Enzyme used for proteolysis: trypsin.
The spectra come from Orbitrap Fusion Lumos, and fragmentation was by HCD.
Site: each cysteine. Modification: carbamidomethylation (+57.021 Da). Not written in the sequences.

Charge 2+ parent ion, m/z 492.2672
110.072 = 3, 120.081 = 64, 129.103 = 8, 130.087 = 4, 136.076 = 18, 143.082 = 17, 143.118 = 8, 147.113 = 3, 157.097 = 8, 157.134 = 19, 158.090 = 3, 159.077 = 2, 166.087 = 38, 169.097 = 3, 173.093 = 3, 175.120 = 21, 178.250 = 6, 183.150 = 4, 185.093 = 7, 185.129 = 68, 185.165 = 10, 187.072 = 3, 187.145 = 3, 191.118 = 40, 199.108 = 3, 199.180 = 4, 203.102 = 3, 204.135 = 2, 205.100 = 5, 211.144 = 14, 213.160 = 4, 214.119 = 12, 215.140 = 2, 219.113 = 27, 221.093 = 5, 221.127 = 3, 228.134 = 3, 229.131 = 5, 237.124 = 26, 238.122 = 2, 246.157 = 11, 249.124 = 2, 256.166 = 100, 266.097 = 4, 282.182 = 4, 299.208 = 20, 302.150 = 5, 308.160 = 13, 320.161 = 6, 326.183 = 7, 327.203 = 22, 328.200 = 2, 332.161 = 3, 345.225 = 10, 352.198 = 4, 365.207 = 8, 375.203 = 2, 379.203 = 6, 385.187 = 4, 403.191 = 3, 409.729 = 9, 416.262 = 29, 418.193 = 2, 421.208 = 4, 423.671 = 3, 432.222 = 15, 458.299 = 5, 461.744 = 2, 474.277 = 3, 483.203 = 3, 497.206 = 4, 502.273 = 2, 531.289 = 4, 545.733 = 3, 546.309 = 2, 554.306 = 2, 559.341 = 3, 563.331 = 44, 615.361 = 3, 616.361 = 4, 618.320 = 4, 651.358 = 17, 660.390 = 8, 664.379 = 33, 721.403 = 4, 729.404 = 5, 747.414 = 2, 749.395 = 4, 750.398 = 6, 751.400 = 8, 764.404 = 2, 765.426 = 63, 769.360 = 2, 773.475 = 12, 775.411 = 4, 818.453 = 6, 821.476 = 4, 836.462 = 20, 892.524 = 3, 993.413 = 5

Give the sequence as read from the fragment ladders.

The neutral mass of the precursor (m/z 492.2672, 2+) is 982.520 Da.

From the C-terminus, the y series, with water plus one proton (19.018) as its origin:
y1 175.120: +156.102 = R
y2 246.157: +71.037 = A
y3 345.225: +99.068 = V
y4 416.262: +71.037 = A
y5 563.331: +147.069 = F
y6 664.379: +101.048 = T
y7 765.426: +101.047 = T
y8 836.462: +71.036 = A
Interval from the last y ion to the full peptide (MH+): 147.07 = F

For the b series, read from the N-terminus and start from a proton (1.007):
b2 219.113: +218.106 = a gap that may be A + F (this step gives no order)
b3 320.161: +101.048 = T
b4 421.208: +101.047 = T

Record: peptide FATTFAVAR, matched; mass 982.524 Da, calculated.

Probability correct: 0.90
Ions assigned:
ion	m/z
y(1)+ +R	175.120
y(2)+ +A	246.157
y(3)+ +V	345.225
y(4)+ +A	416.262
y(5)+ +F	563.331
y(6)+ +T	664.379
y(7)+ +T	765.426
y(8)+ +A	836.462
b(2)+ +FA	219.113
b(3)+ +T	320.161
b(4)+ +T	421.208
y(1)-NH3+	158.090
y(2)-NH3+	229.131
y(3)-NH3+	328.200
y(5)-NH3+	546.309
y(7)-H2O+	747.414
y(8)-H2O+	818.453
y(8)-H2O++	409.729
b(3)-H2O+	302.150
a(2)+	191.118
F immonium	120.081